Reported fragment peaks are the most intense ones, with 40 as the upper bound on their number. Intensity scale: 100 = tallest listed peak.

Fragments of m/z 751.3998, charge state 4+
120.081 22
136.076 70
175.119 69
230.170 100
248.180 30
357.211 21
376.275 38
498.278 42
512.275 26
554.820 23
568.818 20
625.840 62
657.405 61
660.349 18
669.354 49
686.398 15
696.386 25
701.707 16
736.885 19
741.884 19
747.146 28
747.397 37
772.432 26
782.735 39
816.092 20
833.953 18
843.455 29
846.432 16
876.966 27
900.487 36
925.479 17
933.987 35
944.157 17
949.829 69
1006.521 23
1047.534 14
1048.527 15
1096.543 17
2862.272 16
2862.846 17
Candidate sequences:
  (+229.16)-TRPEFYLNSYMNK(+229.16)QDVVNAVR (99%)
PTMs: a TMT 6/10/11-plex tag on the N-terminus and a TMT 6/10/11-plex tag on K13; Intensity explained: 71%; Protein: Collagen alpha-3(VI) chain (COL6A3, P12111); Location: 1076-1096; Taxon: Homo sapiens; Precursor neutral mass: 3001.570 Da
Ion assignments:
120.081 → F immonium
136.076 → Y immonium
175.119 → y1
230.170 → whole tag
357.211 → b4++
512.275 → b6++
568.818 → b7++
625.840 → b8++
657.405 → y6
660.349 → b9-H2O++
669.354 → b9++
686.398 → y10++
696.386 → b4-NH3
701.707 → b13+++
741.884 → b10-H2O++
747.146 → prec-NH3++++
747.397 → prec-NH3++++ 13C
772.432 → y7
782.735 → b15+++
843.455 → b5-NH3
876.966 → y13++
900.487 → y8
925.479 → y14-NH3++
933.987 → y14++
1006.521 → b6-NH3

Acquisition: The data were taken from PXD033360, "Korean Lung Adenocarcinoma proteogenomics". The material is from Homo sapiens. Experimental condition: material: lung tissue; clinical group: never-smoker lung adenocarcinoma without EGFR or ALK alteration; extract: tryptic peptides, high-pH reversed-phase fraction, global proteome; fraction: 16. Proteins were digested with trypsin. Tandem mass spectra were obtained on Q Exactive by means of HCD fragmentation.